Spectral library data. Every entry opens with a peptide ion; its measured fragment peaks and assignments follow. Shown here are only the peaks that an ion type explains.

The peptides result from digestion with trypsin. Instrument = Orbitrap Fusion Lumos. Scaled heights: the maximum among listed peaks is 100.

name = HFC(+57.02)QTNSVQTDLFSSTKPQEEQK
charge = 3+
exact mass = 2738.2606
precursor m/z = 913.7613
101.071 (8) (Q immonium)
110.071 (21) (H immonium)
120.080 (18) (F immonium)
129.102 (23) (y1-H2O)
130.086 (6) (y1-NH3)
147.113 (8) (y1)
212.102 (7) (QT-H2O internal)
226.119 (11) (PQ internal)
230.115 (6) (QT internal)
257.139 (35) (a2)
275.172 (8) (y2)
285.135 (31) (b2)
327.129 (11) (QTD-H2O internal)
345.140 (15) (QTD internal)
355.159 (6) (PQE internal)
438.175 (15) (b7++)
478.703 (8) (b8-H2O++)
479.198 (6) (b8-NH3++)
484.201 (13) (PQEE internal)
533.252 (8) (y4)
573.221 (11) (b4)
661.309 (7) (y5)
740.361 (9) (y6-H2O)
741.346 (7) (y6-NH3)
758.366 (100) (y6)
788.321 (15) (b6)
857.336 (51) (b7-H2O)
875.345 (41) (b7)
886.471 (11) (y7)
946.421 (13) (a8)
956.405 (33) (b8-H2O)
974.420 (37) (b8)
987.504 (7) (y8)
1102.477 (11) (b9)
1161.575 (52) (y10)
1308.653 (25) (y11)
1318.551 (17) (b11)
1431.626 (8) (b12)
//
Chance of being right: 99%

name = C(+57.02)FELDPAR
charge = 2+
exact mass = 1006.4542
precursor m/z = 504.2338
102.055 (2) (E immonium)
120.081 (6) (F immonium)
133.043 (14) (a1)
169.097 (1) (PA internal)
175.119 (11) (y1)
249.123 (2) (FE-CO internal)
277.118 (3) (FE internal)
280.111 (72) (a2)
290.096 (2) (b2-H2O)
308.106 (16) (b2)
325.197 (2) (y3-H2O)
326.181 (7) (y3-NH3)
343.208 (100) (y3)
419.137 (2) (b3-H2O)
437.148 (16) (b3)
441.209 (2) (y4-NH3)
458.235 (13) (y4)
571.319 (24) (y5)
647.246 (3) (b5-H2O)
682.351 (9) (y6-H2O)
700.361 (56) (y6)
847.429 (15) (y7)
//
Chance of being right: 99%

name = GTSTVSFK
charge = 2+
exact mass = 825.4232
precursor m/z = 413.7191
120.081 (98) (F immonium)
129.102 (56) (y1-H2O)
130.086 (29) (y1-NH3)
131.081 (75) (a2)
141.066 (18) (b2-H2O)
147.113 (78) (y1)
159.076 (36) (b2)
228.097 (11) (b3-H2O)
270.145 (19) (STV-H2O internal)
288.154 (7) (STV internal)
294.180 (46) (y2)
363.202 (4) (y3-H2O)
375.185 (11) (STVS internal)
381.213 (100) (y3)
404.713 (7) (parent-H2O++)
480.280 (52) (y4)
581.329 (36) (y5)
650.347 (7) (y6-H2O)
668.359 (100) (y6)
//
Chance of being right: 99%

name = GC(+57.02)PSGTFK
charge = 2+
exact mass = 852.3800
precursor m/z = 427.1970
120.081 (4) (F immonium)
129.102 (19) (y1-H2O)
130.086 (5) (y1-NH3)
147.112 (9) (y1)
190.064 (15) (a2)
218.059 (18) (b2)
224.102 (3) (PSG-H2O internal)
242.113 (5) (PSG internal)
246.108 (3) (SGT internal)
294.178 (23) (y2)
343.160 (15) (PSGT internal)
395.227 (4) (y3)
434.239 (4) (y4-H2O)
452.250 (11) (y4)
490.230 (6) (PSGTF internal)
521.270 (5) (y5-H2O)
539.282 (37) (y5)
618.323 (11) (y6-H2O)
636.333 (100) (y6)
//
Chance of being right: 99%

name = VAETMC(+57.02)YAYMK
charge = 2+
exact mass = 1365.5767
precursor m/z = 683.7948
102.055 (15) (E immonium)
104.053 (14) (M immonium)
129.102 (13) (y1-H2O)
130.086 (12) (y1-NH3)
133.043 (15) (C(cam) immonium)
136.076 (14) (Y immonium)
143.118 (100) (a2)
147.113 (31) (y1)
171.113 (99) (b2)
173.092 (16) (AE-CO internal)
201.087 (24) (AE internal)
203.102 (5) (ET-CO internal)
205.100 (8) (TM-CO internal)
207.114 (3) (YA-CO internal)
213.087 (14) (ET-H2O internal)
231.097 (8) (ET internal)
233.095 (6) (TM internal)
235.108 (9) (YA internal)
278.153 (42) (y2)
284.124 (12) (AET-H2O internal)
292.078 (12) (MC(+57.02) internal)
296.106 (11) (C(+57.02)Y-CO internal)
300.155 (17) (b3)
302.135 (17) (AET internal)
324.101 (16) (C(+57.02)Y internal)
383.191 (8) (b4-H2O)
393.125 (8) (TMC(+57.02) internal)
395.137 (50) (C(+57.02)YA internal)
398.170 (12) (YAY internal)
401.203 (7) (b4)
441.216 (63) (y3)
455.141 (13) (MC(+57.02)Y internal)
512.253 (52) (y4)
526.177 (18) (MC(+57.02)YA internal)
556.187 (4) (TMC(+57.02)Y internal)
558.200 (16) (C(+57.02)YAY internal)
675.316 (52) (y5)
818.319 (5) (y6-NH3)
835.346 (88) (y6)
966.386 (54) (y7)
1067.433 (62) (y8)
1178.467 (11) (y9-H2O)
1196.476 (39) (y9)
1249.499 (5) (y10-H2O)
1267.512 (31) (y10)
//
Chance of being right: 99%